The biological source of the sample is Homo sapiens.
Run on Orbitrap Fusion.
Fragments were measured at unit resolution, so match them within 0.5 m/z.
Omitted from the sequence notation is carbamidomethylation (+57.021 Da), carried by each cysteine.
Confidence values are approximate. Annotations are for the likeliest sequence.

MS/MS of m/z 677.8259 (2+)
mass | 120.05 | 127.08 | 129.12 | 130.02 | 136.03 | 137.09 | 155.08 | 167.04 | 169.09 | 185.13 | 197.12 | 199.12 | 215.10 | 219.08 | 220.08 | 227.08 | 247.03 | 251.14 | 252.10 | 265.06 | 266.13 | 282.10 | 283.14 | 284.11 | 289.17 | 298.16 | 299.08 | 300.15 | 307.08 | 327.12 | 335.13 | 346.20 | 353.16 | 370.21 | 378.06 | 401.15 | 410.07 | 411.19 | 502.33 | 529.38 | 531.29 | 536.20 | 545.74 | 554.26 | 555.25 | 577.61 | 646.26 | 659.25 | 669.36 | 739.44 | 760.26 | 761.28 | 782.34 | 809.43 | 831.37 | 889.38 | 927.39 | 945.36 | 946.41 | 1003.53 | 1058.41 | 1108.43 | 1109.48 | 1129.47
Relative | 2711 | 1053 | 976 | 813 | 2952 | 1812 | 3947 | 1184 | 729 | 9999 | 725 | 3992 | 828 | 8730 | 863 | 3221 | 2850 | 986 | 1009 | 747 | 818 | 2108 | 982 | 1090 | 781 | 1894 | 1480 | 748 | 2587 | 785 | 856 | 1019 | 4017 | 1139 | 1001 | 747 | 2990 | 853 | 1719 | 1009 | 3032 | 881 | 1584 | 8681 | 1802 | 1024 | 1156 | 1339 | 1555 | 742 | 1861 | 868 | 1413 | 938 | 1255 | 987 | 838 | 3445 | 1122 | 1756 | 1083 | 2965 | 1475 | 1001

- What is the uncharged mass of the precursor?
  1353.637 Da, i.e. (m/z − 1.00728) × 2.

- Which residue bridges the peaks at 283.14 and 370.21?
  The interval measures 87.07 and matches serine (S), residue mass 87.03.

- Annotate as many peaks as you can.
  {"120.05": "a1", "136.03": "immonium Y", "155.08": "y1", "219.08": "a2", "247.03": "b2", "265.06": "y2-H2O", "266.13": "y2-NH3", "283.14": "y2", "335.13": "y6++", "353.16": "y3-NH3", "370.21": "y3", "410.07": "b3", "411.19": "b3 isotope", "536.20": "y5-H2O", "554.26": "y5", "782.34": "y7", "927.39": "y8-H2O", "945.36": "y8", "946.41": "y8 isotope", "1108.43": "y9", "1109.48": "y9 isotope"}

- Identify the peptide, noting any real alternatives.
  M[Oxidation]VYYLDPSSQK[Label:13C(6)15N(2)] (confidence 99%)

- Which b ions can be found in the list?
  b2 and b3.

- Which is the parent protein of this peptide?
  N-alpha-acetyltransferase 15, NatA auxiliary subunit (NAA15, Q9BXJ9), residues 771 to 781.

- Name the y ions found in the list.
  y1, y2, y3, y5, y6, y7, y8 and y9.

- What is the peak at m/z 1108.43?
  m/z 1108.43: y9, the last 9 residues (YYLDPSSQK), charge 1+.